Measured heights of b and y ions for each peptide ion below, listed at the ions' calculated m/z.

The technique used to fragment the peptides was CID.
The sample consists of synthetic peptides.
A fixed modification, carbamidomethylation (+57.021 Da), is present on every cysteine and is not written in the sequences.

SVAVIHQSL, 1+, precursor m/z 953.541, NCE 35
m/z 347.19, intensità 3 y3 / m/z 357.21, intensità 7 b4 / m/z 470.30, intensità 3 b5 / m/z 484.25, intensità 43 y4 / m/z 597.34, intensità 18 y5
m/z 607.36, intensità 42 b6 / m/z 696.40, intensità 9 y6 / m/z 735.41, intensità 100 b7 / m/z 767.44, intensità 13 y7 / m/z 822.45, intensità 52 b8

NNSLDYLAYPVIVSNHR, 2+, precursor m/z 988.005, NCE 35
m/z 513.25, intensità 11 y4 / m/z 544.24, intensità 3 b5 / m/z 612.32, intensità 13 y5 / m/z 707.30, intensità 4 b6 / m/z 716.39, intensità 4 y12++
m/z 725.41, intensità 8 y6 / m/z 773.90, intensità 2 y13++ / m/z 820.38, intensità 4 b7 / m/z 824.47, intensità 2 y7 / m/z 830.45, intensità 3 y14++
m/z 873.96, intensità 20 y15++ / m/z 891.42, intensità 9 b8 / m/z 921.53, intensità 100 y8 / m/z 930.98, intensità 2 y16++ / m/z 1054.48, intensità 12 b9
m/z 1084.59, intensità 49 y9 / m/z 1155.63, intensità 39 y10 / m/z 1250.61, intensità 2 b11 / m/z 1268.71, intensità 17 y11 / m/z 1363.69, intensità 2 b12
m/z 1431.77, intensità 12 y12 / m/z 1462.76, intensità 3 b13 / m/z 1546.80, intensità 6 y13

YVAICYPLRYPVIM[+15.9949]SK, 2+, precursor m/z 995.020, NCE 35
m/z 334.18, intensità 10 b3 / m/z 381.18, intensità 20 y3 / m/z 494.26, intensità 20 y4 / m/z 690.39, intensità 30 y6 / m/z 691.88, intensità 10 y11++
m/z 770.35, intensità 10 b6 / m/z 771.89, intensità 20 y12++ / m/z 804.93, intensità 10 b13++ / m/z 828.44, intensità 40 y13++ / m/z 853.45, intensità 30 y7
m/z 863.95, intensità 100 y14++ / m/z 878.45, intensità 20 b14++ / m/z 921.97, intensità 20 b15++ / m/z 980.49, intensità 40 b8 / m/z 1009.55, intensità 10 y8
m/z 1136.59, intensità 60 b9 / m/z 1219.69, intensità 90 y10 / m/z 1299.66, intensità 80 b10 / m/z 1382.75, intensità 40 y11 / m/z 1495.78, intensità 60 b12
m/z 1542.78, intensità 60 y12 / m/z 1608.86, intensità 100 b13 / m/z 1755.90, intensità 20 b14

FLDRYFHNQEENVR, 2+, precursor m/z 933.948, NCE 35
m/z 388.23, intensità 7 y3 / m/z 490.24, intensità 1 b7++ / m/z 517.27, intensità 11 y4 / m/z 532.29, intensità 6 b4 / m/z 547.26, intensità 1 b8++
m/z 611.29, intensità 2 b9++ / m/z 646.32, intensità 3 y5 / m/z 668.31, intensità 2 y10++ / m/z 675.81, intensità 4 b10++ / m/z 695.35, intensità 3 b5
m/z 740.34, intensità 4 b11++ / m/z 746.36, intensità 100 y11++ / m/z 774.37, intensità 5 y6 / m/z 797.36, intensità 14 b12++ / m/z 803.87, intensità 6 y12++
m/z 842.42, intensità 8 b6 / m/z 846.89, intensità 9 b13++ / m/z 860.41, intensità 3 y13++ / m/z 888.42, intensità 12 y7 / m/z 979.48, intensità 10 b7
m/z 1025.48, intensità 14 y8 / m/z 1093.52, intensità 5 b8 / m/z 1172.54, intensità 12 y9 / m/z 1221.58, intensità 4 b9 / m/z 1335.61, intensità 15 y10
m/z 1350.62, intensità 16 b10 / m/z 1479.67, intensità 10 b11 / m/z 1593.71, intensità 3 b12 / m/z 1692.78, intensità 7 b13

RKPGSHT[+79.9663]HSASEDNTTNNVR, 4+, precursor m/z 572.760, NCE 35
m/z 175.12, intensità 6 y1 / m/z 251.64, intensità 3 y4++ / m/z 274.19, intensità 10 y2 / m/z 285.20, intensità 4 b2 / m/z 302.16, intensità 16 y5++
m/z 332.19, intensità 3 b6++ / m/z 352.69, intensità 11 y6++ / m/z 356.83, intensità 2 b9+++ / m/z 380.51, intensità 5 b10+++ / m/z 382.26, intensità 1 b3
m/z 388.23, intensità 19 y3 / m/z 409.71, intensità 8 y7++ / m/z 422.69, intensità 4 b7++ / m/z 439.28, intensità 1 b4 / m/z 452.53, intensità 23 b12+++
m/z 467.22, intensità 4 y8++ / m/z 482.22, intensità 1 y13+++ / m/z 491.22, intensità 56 b8++ / m/z 502.27, intensità 100 y4 / m/z 526.31, intensità 4 b5
m/z 528.89, intensità 90 b14+++ / m/z 531.74, intensità 6 y9++ / m/z 534.74, intensità 20 b9++ / m/z 542.56, intensità 16 y14+++ / m/z 562.57, intensità 63 b15+++
m/z 575.26, intensità 6 y10++ / m/z 596.26, intensità 43 b16+++ / m/z 603.32, intensità 95 y5 / m/z 613.77, intensità 4 b11++ / m/z 617.25, intensità 2 y16+++
m/z 634.27, intensità 17 b17+++ / m/z 636.26, intensità 2 y17+++ / m/z 654.29, intensità 3 y12++ / m/z 663.37, intensità 6 b6 / m/z 668.61, intensità 3 y18+++
m/z 672.28, intensità 22 b18+++ / m/z 678.30, intensità 25 b12++ / m/z 704.37, intensità 22 y6 / m/z 705.31, intensità 38 b19+++ / m/z 711.31, intensità 3 y19+++
m/z 722.82, intensità 2 y13++ / m/z 735.81, intensità 53 b13++ / m/z 792.83, intensità 53 b14++ / m/z 813.33, intensità 8 y14++ / m/z 818.41, intensità 5 y7
m/z 843.36, intensità 19 b15++ / m/z 844.38, intensità 4 b7 / m/z 893.88, intensità 2 b16++ / m/z 933.44, intensità 2 y8 / m/z 1007.92, intensità 1 b18++

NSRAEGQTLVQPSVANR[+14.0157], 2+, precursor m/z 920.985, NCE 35
m/z 358.18, intensità 8 b3 / m/z 374.21, intensità 5 y3 / m/z 422.70, intensità 3 b8++ / m/z 429.22, intensità 2 b4 / m/z 473.28, intensità 4 y4
m/z 479.24, intensità 4 b9++ / m/z 499.29, intensità 1 y9++ / m/z 549.82, intensità 3 y10++ / m/z 558.26, intensità 40 b5 / m/z 560.32, intensità 6 y5
m/z 592.80, intensità 6 b11++ / m/z 615.28, intensità 1 b6 / m/z 657.37, intensità 67 y6 / m/z 684.85, intensità 4 b13++ / m/z 734.38, intensità 2 b14++
m/z 742.40, intensità 2 y14++ / m/z 743.34, intensità 10 b7 / m/z 785.43, intensità 30 y7 / m/z 820.45, intensità 15 y15++ / m/z 826.92, intensità 7 b16++
m/z 844.39, intensità 11 b8 / m/z 863.96, intensità 16 y16++ / m/z 884.49, intensità 33 y8 / m/z 957.47, intensità 16 b9 / m/z 997.58, intensità 25 y9
m/z 1056.54, intensità 52 b10 / m/z 1098.63, intensità 20 y10 / m/z 1184.60, intensità 100 b11 / m/z 1226.69, intensità 6 y11 / m/z 1283.71, intensità 86 y12
m/z 1368.69, intensità 5 b13 / m/z 1412.75, intensità 11 y13 / m/z 1467.76, intensità 10 b14 / m/z 1483.79, intensità 24 y14 / m/z 1538.79, intensità 9 b15
m/z 1652.84, intensità 30 b16

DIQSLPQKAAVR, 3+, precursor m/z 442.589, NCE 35
m/z 229.12, intensità 10 b2 / m/z 357.18, intensità 3 b3 / m/z 385.24, intensità 4 y7++ / m/z 485.30, intensità 40 y9++ / m/z 549.32, intensità 100 y10++

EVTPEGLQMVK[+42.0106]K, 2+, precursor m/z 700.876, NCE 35
m/z 229.12, intensità 2 b2 / m/z 317.22, intensità 9 y2 / m/z 330.17, intensità 6 b3 / m/z 416.29, intensità 4 y3 / m/z 536.30, intensità 100 y9++
m/z 547.33, intensità 10 y4 / m/z 556.26, intensità 2 b5 / m/z 586.82, intensità 43 y10++ / m/z 613.28, intensità 1 b6 / m/z 627.82, intensità 1 b11++
m/z 636.36, intensità 2 y11++ / m/z 675.39, intensità 16 y5 / m/z 726.37, intensità 2 b7 / m/z 788.47, intensità 2 y6 / m/z 845.49, intensità 12 y7
m/z 854.43, intensità 1 b8 / m/z 974.53, intensità 2 y8 / m/z 985.47, intensità 1 b9 / m/z 1071.59, intensità 45 y9 / m/z 1084.53, intensità 6 b10
m/z 1172.63, intensità 8 y10 / m/z 1254.64, intensità 7 b11

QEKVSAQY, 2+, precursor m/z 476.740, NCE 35
m/z 182.08, intensità 45 y1 / m/z 243.14, intensità 2 b4++ / m/z 286.66, intensità 5 b5++ / m/z 310.14, intensità 14 y2 / m/z 322.17, intensità 2 b6++
m/z 381.18, intensità 6 y3 / m/z 386.20, intensità 30 b3 / m/z 468.21, intensità 61 y4 / m/z 485.27, intensità 31 b4 / m/z 567.28, intensità 5 y5
m/z 572.30, intensità 12 b5 / m/z 643.34, intensità 24 b6 / m/z 771.40, intensità 100 b7

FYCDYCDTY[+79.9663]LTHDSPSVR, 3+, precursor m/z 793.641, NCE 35
m/z 311.14, intensità 8 b2 / m/z 361.22, intensità 1 y3 / m/z 399.20, intensità 2 y7++ / m/z 449.72, intensità 2 y8++ / m/z 458.27, intensità 4 y4
m/z 471.17, intensità 10 b3 / m/z 506.26, intensità 2 y9++ / m/z 545.30, intensità 11 y5 / m/z 586.20, intensità 8 b4 / m/z 627.78, intensità 7 y10++
m/z 660.33, intensità 4 y6 / m/z 678.30, intensità 13 y11++ / m/z 735.82, intensità 12 y12++ / m/z 749.26, intensità 11 b5 / m/z 797.39, intensità 2 y7
m/z 815.83, intensità 29 y13++ / m/z 897.36, intensità 41 y14++ / m/z 898.44, intensità 12 y8 / m/z 909.29, intensità 3 b6 / m/z 917.81, intensità 6 b13++
m/z 954.88, intensità 57 y15++ / m/z 961.33, intensità 2 b14++ / m/z 1009.85, intensità 1 b15++ / m/z 1011.52, intensità 3 y9 / m/z 1024.32, intensità 3 b7
m/z 1034.89, intensità 100 y16++ / m/z 1102.90, intensità 1 b17++ / m/z 1116.42, intensità 6 y17++ / m/z 1254.55, intensità 1 y10 / m/z 1368.39, intensità 1 b9

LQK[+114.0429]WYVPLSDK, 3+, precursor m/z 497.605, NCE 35
m/z 242.15, intensità 2 b2 / m/z 242.65, intensità 1 b3++ / m/z 280.16, intensità 42 y5++ / m/z 329.69, intensità 6 y6++ / m/z 335.69, intensità 5 b4++
m/z 349.17, intensità 3 y3 / m/z 411.22, intensità 2 y7++ / m/z 417.22, intensità 13 b5++ / m/z 462.26, intensità 4 y4 / m/z 466.75, intensità 90 b6++
m/z 484.29, intensità 1 b3 / m/z 504.26, intensità 5 y8++ / m/z 515.28, intensità 1 b7++ / m/z 559.31, intensità 100 y5 / m/z 615.34, intensità 2 b9++
m/z 625.33, intensità 4 y9++ / m/z 658.38, intensità 7 y6 / m/z 670.37, intensità 3 b4 / m/z 821.44, intensità 3 y7 / m/z 833.43, intensità 6 b5
m/z 932.50, intensità 12 b6